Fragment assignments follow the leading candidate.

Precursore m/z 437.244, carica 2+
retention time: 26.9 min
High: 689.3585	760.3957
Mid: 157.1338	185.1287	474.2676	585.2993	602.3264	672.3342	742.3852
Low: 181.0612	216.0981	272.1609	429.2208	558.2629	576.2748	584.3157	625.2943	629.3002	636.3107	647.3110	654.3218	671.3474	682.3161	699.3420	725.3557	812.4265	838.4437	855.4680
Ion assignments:
- y_4+, 474.2676
- y_5+, 602.3264
- y_6+, 689.3585
- y_7+, 760.3957
- b_2+, 185.1287
- b_3+, 272.1609
- b_7+, 742.3852
- y_5-H2O+, 584.3157
- y_5-NH3+, 585.2993
- y_6-H2O+, 671.3474
- y_6-NH3+, 672.3342
- b_7-NH3+, 725.3557
- a_2+, 157.1338
- int SQ, 216.0981
- int SQGR, 429.2208
Best hit: IASQGREL
Confidence: high
Other possibilities: none found
PTMs: none
Formula: C36H64N12O13
Monoisotopic mass: 872.4716 Da
Bond coverage: 5 of 7
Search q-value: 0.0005
Organism: Homo sapiens
Order not fixed by the main ion series: G5-E7

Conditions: The biological material was derived from Homo sapiens. Experimental condition: material: primary tumor tissue (colon); clinical group: gastrointestinal stromal tumor; extract: HLA class I peptides (W6/32 immunoprecipitation). No protease step here; the peptides were measured undigested. Which instrument? Orbitrap Ascend.